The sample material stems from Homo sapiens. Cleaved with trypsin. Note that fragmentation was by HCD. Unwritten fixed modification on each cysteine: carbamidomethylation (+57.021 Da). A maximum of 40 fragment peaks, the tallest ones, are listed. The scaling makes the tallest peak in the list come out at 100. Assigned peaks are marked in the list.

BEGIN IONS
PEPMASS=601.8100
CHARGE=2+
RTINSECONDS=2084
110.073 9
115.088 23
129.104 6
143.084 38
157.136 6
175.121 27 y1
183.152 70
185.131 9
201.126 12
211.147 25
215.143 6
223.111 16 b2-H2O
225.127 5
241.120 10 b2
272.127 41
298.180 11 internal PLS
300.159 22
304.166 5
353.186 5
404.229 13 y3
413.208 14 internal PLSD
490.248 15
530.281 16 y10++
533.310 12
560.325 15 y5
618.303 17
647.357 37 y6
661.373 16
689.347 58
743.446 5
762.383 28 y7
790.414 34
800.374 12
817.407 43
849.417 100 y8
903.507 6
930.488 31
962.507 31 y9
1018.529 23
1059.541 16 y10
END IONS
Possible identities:
  [Acetyl]-TPLSDSGVTQR [99%]
Precursor error: +9.6 ppm
Source protein: tRNA N6-adenosine threonylcarbamoyltransferase (OSGEP, Q9NPF4)
Organism: Homo sapiens
Observed mass: 1201.605 Da